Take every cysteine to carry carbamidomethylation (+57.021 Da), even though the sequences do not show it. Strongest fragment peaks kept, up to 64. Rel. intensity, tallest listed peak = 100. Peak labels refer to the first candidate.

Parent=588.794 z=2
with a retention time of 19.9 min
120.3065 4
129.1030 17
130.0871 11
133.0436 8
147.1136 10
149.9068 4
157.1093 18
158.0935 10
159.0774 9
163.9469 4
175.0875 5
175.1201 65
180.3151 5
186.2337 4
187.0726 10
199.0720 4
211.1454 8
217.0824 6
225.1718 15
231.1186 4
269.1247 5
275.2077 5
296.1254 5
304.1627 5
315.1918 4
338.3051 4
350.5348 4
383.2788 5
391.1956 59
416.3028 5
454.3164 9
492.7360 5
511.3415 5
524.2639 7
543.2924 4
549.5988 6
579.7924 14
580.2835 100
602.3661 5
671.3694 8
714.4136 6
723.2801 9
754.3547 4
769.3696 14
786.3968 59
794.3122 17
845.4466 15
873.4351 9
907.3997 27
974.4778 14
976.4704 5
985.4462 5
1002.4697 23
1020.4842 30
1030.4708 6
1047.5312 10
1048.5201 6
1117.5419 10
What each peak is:
175.1201 y1+ +R
304.1627 y2+ +E
391.1956 y3+ +S
723.2801 y6+ +GCD
794.3122 y7+ +A
907.3997 y8+ +L
1020.4842 y9+ +L
383.2788 b3+ +RLL
454.3164 b4+ +A
511.3415 b5+ +G
671.3694 b6+ +C
786.3968 b7+ +D
873.4351 b8+ +S
1002.4697 b9+ +E
157.1093 y1-H2O+
158.0935 y1-NH3+
769.3696 b7-NH3+
985.4462 b9-NH3+
492.7360 b9-H2O++
974.4778 a9+
579.7924 prec-H2O++
580.2835 prec-NH3++
199.0720 SE-H2O internal
217.0824 SE internal
133.0436 imm. C(cam)
Rank 1: RLLAGCDSER (0.99)
Modifications: only the fixed ones
Formula: C46H81N17O17S
Intensity explained: 70%
From protein: Rho GTPase-activating protein 190 isoform X1 (LOC113498072, A0A7E5VZJ4)
Stretches of unproven order: none

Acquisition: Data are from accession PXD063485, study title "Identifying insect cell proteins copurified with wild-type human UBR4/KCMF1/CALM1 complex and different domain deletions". Sample source (organism): Trichoplusia ni. Experimental condition: strain: High Five cells; material: purified recombinant human UBR4/KCMF1/CALM1 complex with copurified insect proteins; extract: HisTrap affinity and size-exclusion purification. The proteins underwent trypsin digestion. Which instrument and fragmentation? Orbitrap Exploris 480 and HCD.